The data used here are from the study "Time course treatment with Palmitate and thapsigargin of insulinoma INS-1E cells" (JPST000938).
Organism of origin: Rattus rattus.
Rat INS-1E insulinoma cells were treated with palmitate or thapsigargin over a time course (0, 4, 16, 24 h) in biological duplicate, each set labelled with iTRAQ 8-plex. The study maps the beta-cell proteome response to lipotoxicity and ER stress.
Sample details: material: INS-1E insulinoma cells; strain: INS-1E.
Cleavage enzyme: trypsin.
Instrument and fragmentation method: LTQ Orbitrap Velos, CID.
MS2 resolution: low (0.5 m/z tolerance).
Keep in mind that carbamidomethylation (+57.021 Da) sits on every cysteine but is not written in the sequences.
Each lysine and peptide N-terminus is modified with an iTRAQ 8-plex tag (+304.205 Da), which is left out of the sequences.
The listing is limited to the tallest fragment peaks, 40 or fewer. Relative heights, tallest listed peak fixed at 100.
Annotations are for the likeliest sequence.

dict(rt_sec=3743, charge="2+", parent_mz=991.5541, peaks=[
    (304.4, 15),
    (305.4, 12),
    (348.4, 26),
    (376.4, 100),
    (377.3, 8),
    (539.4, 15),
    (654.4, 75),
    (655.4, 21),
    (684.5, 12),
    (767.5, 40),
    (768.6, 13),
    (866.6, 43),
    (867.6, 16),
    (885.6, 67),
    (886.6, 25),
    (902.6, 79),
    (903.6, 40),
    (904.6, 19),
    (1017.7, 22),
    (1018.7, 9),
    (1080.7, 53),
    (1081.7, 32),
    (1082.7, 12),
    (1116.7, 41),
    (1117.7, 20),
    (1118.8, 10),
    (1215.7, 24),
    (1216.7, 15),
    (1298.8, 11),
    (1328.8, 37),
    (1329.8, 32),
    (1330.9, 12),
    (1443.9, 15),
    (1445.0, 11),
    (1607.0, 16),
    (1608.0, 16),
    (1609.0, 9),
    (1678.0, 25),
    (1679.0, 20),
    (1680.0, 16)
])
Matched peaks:
b1 376.4
y7 902.6
b3 654.4
b7 1080.7
b5 866.6
y9 1116.7
y7 iso1 903.6
b4 767.5
y11 1328.8
b7 iso1 1081.7
y11 iso1 1329.8
a1 348.4
y10 1215.7
y8 1017.7
b3 iso1 655.4
y9 iso1 1117.7
y13 iso1 1608.0
y13 1607.0
b5 iso1 867.6
y12 1443.9
y10 iso1 1216.7
b2 539.4
b4 iso1 768.6
y6 684.5
y12 iso1 1445.0
b8 1298.8
y8 iso1 1018.7
b1 iso1 377.3
Top candidate: AYDLVVDW[Dioxidation]PVTLVR [highly likely]
PTMs: dioxidation on W8 | Chemical formula: C85[13C]7H144N21[15N]O26 | Calculated monoisotopic mass: 1981.0827 Da | Intensity explained: 78% | From protein: NADH dehydrogenase [ubiquinone] 1 beta subcomplex subunit 10 (Ndufb10, A6HCX0) | Measured neutral mass: 1981.094 Da